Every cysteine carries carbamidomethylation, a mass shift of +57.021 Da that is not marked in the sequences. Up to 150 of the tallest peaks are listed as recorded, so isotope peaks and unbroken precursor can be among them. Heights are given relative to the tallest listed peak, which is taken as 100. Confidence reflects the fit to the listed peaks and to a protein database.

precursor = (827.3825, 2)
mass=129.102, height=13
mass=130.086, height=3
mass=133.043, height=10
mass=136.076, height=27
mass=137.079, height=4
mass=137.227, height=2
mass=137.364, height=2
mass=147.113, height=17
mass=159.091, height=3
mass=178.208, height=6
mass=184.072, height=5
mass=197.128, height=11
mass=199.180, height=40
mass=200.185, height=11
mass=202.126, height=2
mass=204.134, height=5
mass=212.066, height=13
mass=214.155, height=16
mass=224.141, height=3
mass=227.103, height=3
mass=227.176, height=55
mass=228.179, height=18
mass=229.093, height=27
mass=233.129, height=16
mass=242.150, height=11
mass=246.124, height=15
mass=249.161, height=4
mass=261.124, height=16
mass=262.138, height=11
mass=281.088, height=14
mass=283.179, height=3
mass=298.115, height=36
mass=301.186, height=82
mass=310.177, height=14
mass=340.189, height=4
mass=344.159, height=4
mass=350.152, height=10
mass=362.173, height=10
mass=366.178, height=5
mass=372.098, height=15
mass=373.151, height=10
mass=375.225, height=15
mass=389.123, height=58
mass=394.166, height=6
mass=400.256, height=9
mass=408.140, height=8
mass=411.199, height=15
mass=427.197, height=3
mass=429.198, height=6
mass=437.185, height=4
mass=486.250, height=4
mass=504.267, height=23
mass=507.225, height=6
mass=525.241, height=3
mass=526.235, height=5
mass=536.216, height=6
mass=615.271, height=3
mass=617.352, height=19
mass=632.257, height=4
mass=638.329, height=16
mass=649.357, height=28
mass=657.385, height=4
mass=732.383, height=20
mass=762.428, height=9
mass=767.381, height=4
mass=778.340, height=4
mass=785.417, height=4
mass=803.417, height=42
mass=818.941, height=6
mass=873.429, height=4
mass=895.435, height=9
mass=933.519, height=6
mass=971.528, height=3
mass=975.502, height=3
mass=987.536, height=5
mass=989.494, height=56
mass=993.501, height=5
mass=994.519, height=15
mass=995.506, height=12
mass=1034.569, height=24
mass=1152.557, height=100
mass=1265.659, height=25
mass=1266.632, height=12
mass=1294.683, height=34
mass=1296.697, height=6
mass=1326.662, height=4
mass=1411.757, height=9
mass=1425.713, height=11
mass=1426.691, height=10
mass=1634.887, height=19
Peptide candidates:
1. NNCIYWADIELDK (confidence 99%)
Modified residues: only the fixed ones | Chemical formula: C73H108N18O24S | Calculated monoisotopic mass: 1652.7505 Da | Precursor error: -0.0 ppm | Share of listed intensity explained: 39% | Stretches of unproven order: none
Peak annotations:
| m/z | ion |
|---|---|
| 147.113 | y1 |
| 262.138 | y2 |
| 375.225 | y3 |
| 504.267 | y4 |
| 617.352 | y5 |
| 732.383 | y6 |
| 803.417 | y7 |
| 989.494 | y8 |
| 1152.557 | y9 |
| 229.093 | b2 |
| 389.123 | b3 |
| 129.102 | y1-H2O |
| 130.086 | y1-NH3 |
| 212.066 | b2-NH3 |
| 372.098 | b3-NH3 |
| 373.151 | int(WAD) |
| 429.198 | int(ADIE) |
| 437.185 | int(CIY) |
| 536.216 | int(YWAD) |
| 133.043 | imm C(cam) |
| 136.076 | imm Y |
| 159.091 | imm W |
| 137.079 | imm Y iso1 |

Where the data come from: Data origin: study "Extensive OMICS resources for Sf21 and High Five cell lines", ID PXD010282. The study covers Spodoptera frugiperda and Trichoplusia ni. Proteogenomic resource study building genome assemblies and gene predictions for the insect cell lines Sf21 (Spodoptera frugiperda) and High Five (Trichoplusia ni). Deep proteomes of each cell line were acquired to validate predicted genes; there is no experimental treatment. The enzyme used for digestion was trypsin. Note that fragments of known charge are reported as if singly charged.